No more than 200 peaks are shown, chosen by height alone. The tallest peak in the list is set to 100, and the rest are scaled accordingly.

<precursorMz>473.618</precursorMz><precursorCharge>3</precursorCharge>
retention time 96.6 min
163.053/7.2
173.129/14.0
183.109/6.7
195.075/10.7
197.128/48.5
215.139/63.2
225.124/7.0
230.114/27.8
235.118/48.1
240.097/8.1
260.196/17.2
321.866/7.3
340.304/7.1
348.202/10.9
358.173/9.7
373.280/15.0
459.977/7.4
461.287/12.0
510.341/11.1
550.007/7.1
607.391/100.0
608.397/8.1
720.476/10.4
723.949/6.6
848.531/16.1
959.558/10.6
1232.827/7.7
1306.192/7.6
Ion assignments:
m/z 260.20: y2+ +LK
m/z 373.28: y3+ +L
m/z 510.34: y4+ +H
m/z 607.39: y5+ +P
m/z 720.48: y6+ +L
m/z 848.53: y7+ +Q
m/z 959.56: y8-NH3+
m/z 225.12: b2-H2O+
m/z 215.14: a2+
m/z 230.11: TQ internal
m/z 235.12: PH internal
m/z 348.20: LPH internal
m/z 358.17: TQQ internal
m/z 461.29: LPHL internal
m/z 608.40: y5+ 13C
Top candidate: ELVTQQLPHLLK [near certain, 99%]
Mods: none | Explained intensity: 72% | Cleavages seen: 6 of 11 | Taxon: Homo sapiens | Observed mass: 1417.832 Da | Order not shown by the fragments: E1-Q5, L11-K12

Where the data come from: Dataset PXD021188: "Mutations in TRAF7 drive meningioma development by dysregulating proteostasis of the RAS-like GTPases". Organism(s): Homo sapiens. Recorded for this sample: material: primary meningeal cells; extract: tryptic digest, total proteome. Proteolysis was carried out with trypsin. For these measurements the instrument was Q Exactive HF.